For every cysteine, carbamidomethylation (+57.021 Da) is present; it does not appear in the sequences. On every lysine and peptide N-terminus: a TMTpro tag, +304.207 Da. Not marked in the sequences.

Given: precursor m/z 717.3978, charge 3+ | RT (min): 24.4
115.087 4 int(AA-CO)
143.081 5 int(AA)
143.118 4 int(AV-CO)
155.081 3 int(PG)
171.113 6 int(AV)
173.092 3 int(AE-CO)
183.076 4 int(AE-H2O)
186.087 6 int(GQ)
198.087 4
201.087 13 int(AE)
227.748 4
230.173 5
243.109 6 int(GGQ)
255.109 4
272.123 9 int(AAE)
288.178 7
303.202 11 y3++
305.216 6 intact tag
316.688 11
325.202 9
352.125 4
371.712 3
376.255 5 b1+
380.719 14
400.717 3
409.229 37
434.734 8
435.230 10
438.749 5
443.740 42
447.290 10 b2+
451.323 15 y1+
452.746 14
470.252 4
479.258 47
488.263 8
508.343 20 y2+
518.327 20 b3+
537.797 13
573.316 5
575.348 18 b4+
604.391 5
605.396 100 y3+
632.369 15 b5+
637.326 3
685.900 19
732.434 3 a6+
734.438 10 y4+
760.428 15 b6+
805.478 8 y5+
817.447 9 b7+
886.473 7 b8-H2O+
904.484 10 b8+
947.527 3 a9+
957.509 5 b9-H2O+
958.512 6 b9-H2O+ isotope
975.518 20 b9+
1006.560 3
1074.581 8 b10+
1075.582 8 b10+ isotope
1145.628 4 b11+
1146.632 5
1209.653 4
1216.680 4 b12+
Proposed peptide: AAAGGQGSAVAAEAEPGK
Confidence: 99%
Other possibilities: none
Modified residues: only the fixed ones
Theoretical neutral mass: 2149.1624 Da
Bonds covered: 17 of 17
From protein: Egl nine homolog 1 (EGLN1, Q9GZT9)
Position in protein: 129-146

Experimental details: The material is from Homo sapiens. Sample details: material: cells. The proteins had been digested by trypsin. Note that fragmentation was by HCD.